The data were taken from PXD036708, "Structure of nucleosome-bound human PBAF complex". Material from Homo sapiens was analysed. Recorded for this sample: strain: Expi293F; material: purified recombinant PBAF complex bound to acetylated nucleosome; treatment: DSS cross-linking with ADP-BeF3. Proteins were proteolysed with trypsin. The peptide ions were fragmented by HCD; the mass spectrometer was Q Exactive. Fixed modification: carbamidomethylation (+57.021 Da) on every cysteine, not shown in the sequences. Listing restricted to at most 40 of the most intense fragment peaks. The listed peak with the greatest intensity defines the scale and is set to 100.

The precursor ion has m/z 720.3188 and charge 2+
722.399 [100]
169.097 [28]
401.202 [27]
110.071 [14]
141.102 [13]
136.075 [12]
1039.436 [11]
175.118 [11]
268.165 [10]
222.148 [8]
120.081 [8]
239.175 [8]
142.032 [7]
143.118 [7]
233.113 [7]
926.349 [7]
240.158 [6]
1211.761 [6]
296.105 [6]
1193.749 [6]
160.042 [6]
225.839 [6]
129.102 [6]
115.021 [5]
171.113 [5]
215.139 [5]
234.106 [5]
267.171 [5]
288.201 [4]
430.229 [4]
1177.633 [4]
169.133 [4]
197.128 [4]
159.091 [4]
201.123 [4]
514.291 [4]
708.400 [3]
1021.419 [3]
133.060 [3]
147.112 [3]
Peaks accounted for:
136.075,immonium Y
233.113,y2
296.105,a2
401.202,y4
514.291,y5
926.349,b8
1021.419,b9-H2O
1039.436,b9
Candidate peptides: {"CYSDSLAEIPAVD": 0.65, "another sequence or form": 0.35}
Observed mass: 1438.623 Da